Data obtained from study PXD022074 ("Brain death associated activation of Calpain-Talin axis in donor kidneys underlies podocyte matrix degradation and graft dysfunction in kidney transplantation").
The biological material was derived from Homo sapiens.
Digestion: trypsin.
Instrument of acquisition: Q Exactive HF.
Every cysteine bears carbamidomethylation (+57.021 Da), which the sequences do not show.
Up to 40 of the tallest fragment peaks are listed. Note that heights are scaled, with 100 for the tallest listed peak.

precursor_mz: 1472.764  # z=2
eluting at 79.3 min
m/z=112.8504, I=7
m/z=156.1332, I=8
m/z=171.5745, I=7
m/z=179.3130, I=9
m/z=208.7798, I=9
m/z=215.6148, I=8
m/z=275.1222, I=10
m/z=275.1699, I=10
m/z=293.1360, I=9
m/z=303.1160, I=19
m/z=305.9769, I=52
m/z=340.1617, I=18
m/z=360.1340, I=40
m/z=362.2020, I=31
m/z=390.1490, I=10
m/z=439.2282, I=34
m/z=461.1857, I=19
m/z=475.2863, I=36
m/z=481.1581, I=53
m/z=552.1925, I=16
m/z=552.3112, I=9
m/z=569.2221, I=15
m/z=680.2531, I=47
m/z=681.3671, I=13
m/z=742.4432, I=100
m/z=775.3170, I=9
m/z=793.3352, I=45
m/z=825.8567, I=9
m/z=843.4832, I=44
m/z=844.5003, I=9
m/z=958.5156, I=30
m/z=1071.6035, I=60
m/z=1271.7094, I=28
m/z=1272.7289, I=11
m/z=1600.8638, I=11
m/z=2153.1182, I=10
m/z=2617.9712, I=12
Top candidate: (+26.02)-FM(+15.99)CAQLPNQVLESISIIDTPGILSGAK
Reliability: 0.90
Matched intensity: 74%
Source protein: EH domain-containing protein 2 (EHD2, Q9NZN4)
Protein positions: 136-162
Protein's organism: Homo sapiens
Observed mass: 2943.513 Da
Peak assignments:
  275.1699 y3
  303.1160 b2-H2O
  340.1617 internal PNQ
  360.1340 internal CAQ
  362.2020 y4
  439.2282 internal PNQV
  475.2863 y5
  481.1581 b3
  552.1925 b4
  552.3112 internal PNQVL
  680.2531 b5
  742.4432 y8
  775.3170 b6-H2O
  793.3352 b6
  843.4832 y9
  958.5156 y10
  1071.6035 y11
  1271.7094 y13
  1600.8638 y16